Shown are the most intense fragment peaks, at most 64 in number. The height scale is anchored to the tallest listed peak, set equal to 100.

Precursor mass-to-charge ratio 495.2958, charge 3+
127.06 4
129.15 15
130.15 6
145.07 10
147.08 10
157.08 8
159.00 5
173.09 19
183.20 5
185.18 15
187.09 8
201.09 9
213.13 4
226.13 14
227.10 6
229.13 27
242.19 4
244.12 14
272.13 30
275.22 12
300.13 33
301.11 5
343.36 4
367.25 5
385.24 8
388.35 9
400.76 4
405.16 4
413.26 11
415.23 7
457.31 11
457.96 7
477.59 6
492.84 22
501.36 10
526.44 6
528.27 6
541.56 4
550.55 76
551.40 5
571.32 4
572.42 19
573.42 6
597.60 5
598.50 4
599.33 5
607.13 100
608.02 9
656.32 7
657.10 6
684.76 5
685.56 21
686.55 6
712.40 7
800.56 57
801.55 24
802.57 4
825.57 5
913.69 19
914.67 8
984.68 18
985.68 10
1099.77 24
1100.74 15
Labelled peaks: 147.08 y1+; 275.22 y2+; 388.35 y3+; 501.36 y4+; 572.42 y5+; 685.56 y6+; 800.56 y7+; 913.69 y8+; 984.68 y9+; 1099.77 y10+; 550.55 y10++; 607.13 y11++; 173.09 b2+; 272.13 b3+; 385.24 b4+; 571.32 b6+; 129.15 y1-H2O+; 145.07 a2+; 244.12 a3+; 573.42 y5+ isotope; 686.55 y6+ isotope; 801.55 y7+ isotope; 914.67 y8+ isotope; 985.68 y9+ isotope; 1100.74 y10+ isotope
Interpretation: DGVIDAIDLALLKK 99%
PTMs: none | Monoisotopic mass: 1482.8657 Da | Share of listed intensity explained: 63% | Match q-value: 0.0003 | Species: Ruminiclostridium cellulolyticum | Measured neutral mass: 1482.866 Da

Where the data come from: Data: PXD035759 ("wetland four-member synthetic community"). A four-species synthetic wetland community (cellulolytic fermenter, sulfate reducer, hydrogenotrophic and acetoclastic methanogens) was grown on cellulose for 7 days, with or without daily sulfate addition, to study cross-feeding and the response to sulfate intrusion. Conditions of this sample: organism: Ruminiclostridium cellulolyticum + Desulfovibrio vulgaris + Methanospirillum hungatei + Methanosaeta concilii; strain: H10 + Hildenborough + JF-1 + GP6; material: cells (quad-culture cell pellet); medium: modified VM medium with 10 g/L cellulose. The proteins had been digested by trypsin. Fragmentation was carried out by HCD, with LTQ Orbitrap Elite as the instrument. Fragment m/z values are accurate only to about 0.5.